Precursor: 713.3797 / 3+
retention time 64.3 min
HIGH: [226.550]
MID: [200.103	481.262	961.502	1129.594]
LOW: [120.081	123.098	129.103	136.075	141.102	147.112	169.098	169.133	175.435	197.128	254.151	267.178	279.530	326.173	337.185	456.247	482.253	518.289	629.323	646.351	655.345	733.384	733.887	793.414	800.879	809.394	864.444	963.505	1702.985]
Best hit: AQVDAGLPVGTPAPAFQQGSVK, probability 90%
Modified residues: none
Molecular formula: C95H152N26O30
Precursor mass error: +0.2 ppm
Share of listed intensity explained: 46%
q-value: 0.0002
Residues whose order the peaks leave open: A1-Q2, V3-L7, P8-T11, P12-A13, Q18-V21
Peak assignments:
| m/z | ion |
|---|---|
| 147.112 | y1 |
| 518.289 | y5 |
| 646.351 | y6 |
| 793.414 | y7 |
| 864.444 | y8 |
| 961.502 | y9 |
| 481.262 | y9²⁺ |
| 1129.594 | y11 |
| 200.103 | b2 |
| 655.345 | b7 |
| 129.103 | y1-H2O |
| 629.323 | y6-NH3 |
| 733.384 | y15-H2O²⁺ |
| 733.887 | y15-NH3²⁺ |
| 254.151 | PVG internal |
| 337.185 | PAPA internal |
| 120.081 | imm F |

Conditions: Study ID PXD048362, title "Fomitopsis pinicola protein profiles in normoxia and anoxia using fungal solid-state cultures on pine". The biological source of the sample is Fomitopsis pinicola. Digest: trypsin. Acquisition instrument: Orbitrap Exploris 480.